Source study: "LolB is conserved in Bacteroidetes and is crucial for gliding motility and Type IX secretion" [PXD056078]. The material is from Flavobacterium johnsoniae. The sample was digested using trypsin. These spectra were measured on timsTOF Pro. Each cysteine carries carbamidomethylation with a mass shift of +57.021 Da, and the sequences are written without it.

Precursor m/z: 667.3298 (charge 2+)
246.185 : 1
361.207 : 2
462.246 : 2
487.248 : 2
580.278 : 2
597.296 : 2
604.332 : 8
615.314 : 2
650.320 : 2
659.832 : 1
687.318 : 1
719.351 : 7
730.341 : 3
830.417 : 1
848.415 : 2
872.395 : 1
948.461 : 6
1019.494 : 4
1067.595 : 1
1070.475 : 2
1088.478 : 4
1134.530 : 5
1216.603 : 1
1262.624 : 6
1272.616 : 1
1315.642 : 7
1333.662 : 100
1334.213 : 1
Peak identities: y2 +VK at 246.19 | y3 +D at 361.21 | y6 +AAT at 604.33 | y7 +N(deam) at 719.35 | y9 +TQ at 948.46 | y10 +A at 1019.49 | y11 +D at 1134.53 | y12 +K at 1262.62 | b5 at 487.25 | b6 +Q at 615.31 | b7 +N(deam) at 730.34 | b9 +AA at 872.40 | b11 +TD at 1088.48 | b6-H2O at 597.30 | b11-H2O at 1070.48 | precursor at 1333.66
Possible identities:
1) AKDATQN(deam)AATDVK, 0.99
Calculated monoisotopic mass: 1332.6521 Da | Explained intensity: 87% | Bonds covered: 10 of 12 | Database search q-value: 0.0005 | Protein: Late embryogenesis abundant protein (SAMN05444388_101126, A0A1M6RQP1) | Residues: 64-76 | Protein's organism: Flavobacterium johnsoniae | Residues whose order the peaks leave open: V12-K13